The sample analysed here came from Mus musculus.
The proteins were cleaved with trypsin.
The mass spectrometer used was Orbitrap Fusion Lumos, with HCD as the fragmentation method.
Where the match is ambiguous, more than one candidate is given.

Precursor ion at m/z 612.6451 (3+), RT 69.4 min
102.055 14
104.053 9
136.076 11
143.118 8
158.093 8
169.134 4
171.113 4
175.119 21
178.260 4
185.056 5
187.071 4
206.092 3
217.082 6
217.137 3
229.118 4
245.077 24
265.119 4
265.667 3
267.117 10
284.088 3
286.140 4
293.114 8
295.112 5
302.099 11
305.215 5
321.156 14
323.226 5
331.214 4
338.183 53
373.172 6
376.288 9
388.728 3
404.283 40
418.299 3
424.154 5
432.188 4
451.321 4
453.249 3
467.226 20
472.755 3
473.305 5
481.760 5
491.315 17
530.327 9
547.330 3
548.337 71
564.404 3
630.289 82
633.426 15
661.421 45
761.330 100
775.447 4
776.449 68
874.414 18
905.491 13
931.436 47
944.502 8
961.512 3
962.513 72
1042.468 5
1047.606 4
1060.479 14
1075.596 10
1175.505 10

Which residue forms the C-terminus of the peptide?
Arginine, i.e. R.

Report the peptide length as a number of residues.
Number of residues: 13.

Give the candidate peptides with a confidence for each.
[+304.2071]-VSGLDEGLMYEYR (confidence 0.99)

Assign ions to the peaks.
{"175.119": "y1", "338.183": "y2", "467.226": "y3", "630.289": "y4", "761.330": "y5", "874.414": "y6", "931.436": "y7", "1060.479": "y8", "1175.505": "y9", "404.283": "b1", "491.315": "b2", "548.337": "b3", "661.421": "b4", "776.449": "b5", "905.491": "b6", "962.513": "b7", "1075.596": "b8", "158.093": "y1-NH3", "321.156": "y2-NH3", "1042.468": "y8-H2O", "473.305": "b2-H2O", "530.327": "b3-H2O", "944.502": "b7-H2O", "376.288": "a1", "633.426": "a4", "1047.606": "a8", "143.118": "internal GL-CO", "171.113": "internal GL", "187.071": "internal EG", "217.082": "internal DE-CO", "229.118": "internal LD", "245.077": "internal DE", "265.119": "internal YE-CO", "267.117": "internal MY-CO", "284.088": "internal DEG-H2O", "286.140": "internal GLD", "293.114": "internal YE", "295.112": "internal MY", "302.099": "internal DEG", "373.172": "internal SGLD", "424.154": "internal MYE", "102.055": "immonium E", "104.053": "immonium M", "136.076": "immonium Y", "305.215": "whole tag"}